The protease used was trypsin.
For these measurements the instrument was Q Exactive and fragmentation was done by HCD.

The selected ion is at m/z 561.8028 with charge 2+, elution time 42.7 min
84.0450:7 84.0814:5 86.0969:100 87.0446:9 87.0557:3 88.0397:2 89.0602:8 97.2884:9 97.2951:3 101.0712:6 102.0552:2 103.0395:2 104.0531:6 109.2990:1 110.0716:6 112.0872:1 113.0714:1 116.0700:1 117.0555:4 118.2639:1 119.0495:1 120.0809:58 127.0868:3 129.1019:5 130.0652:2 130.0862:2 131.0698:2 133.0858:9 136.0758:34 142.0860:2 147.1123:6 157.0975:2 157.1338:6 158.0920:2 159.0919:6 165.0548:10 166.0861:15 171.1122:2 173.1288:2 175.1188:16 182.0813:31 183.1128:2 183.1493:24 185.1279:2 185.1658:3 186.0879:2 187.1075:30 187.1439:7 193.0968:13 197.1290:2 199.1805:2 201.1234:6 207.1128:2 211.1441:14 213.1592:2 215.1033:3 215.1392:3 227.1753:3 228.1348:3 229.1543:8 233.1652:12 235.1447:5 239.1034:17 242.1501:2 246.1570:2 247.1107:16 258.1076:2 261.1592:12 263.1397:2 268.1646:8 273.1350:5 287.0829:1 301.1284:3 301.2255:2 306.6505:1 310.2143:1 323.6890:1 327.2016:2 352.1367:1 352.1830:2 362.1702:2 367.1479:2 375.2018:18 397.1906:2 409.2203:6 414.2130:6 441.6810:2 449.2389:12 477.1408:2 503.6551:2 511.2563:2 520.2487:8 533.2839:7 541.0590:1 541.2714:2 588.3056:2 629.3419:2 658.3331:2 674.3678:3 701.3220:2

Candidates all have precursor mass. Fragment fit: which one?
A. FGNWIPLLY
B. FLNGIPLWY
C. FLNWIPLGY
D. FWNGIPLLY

It's C: FLNWIPLGY. The matched b and y ions number 1 for A, 3 for B, 7 for C and 1 for D.

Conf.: 98%
Peaks accounted for:
86.0969 Imm-L/I
87.0557 Imm-N
120.0809 Imm-F
136.0758 Imm-Y
159.0919 Imm-W
171.1122 int. LG
182.0813 y1
183.1493 int. IP-CO
211.1441 int. IP
228.1348 int. LN
233.1652 a2
239.1034 y2
261.1592 b2
268.1646 int. PLG
273.1350 int. NW-CO
301.1284 int. NW
352.1830 y3
375.2018 b3
414.2130 int. LNW
449.2389 y4
674.3678 b5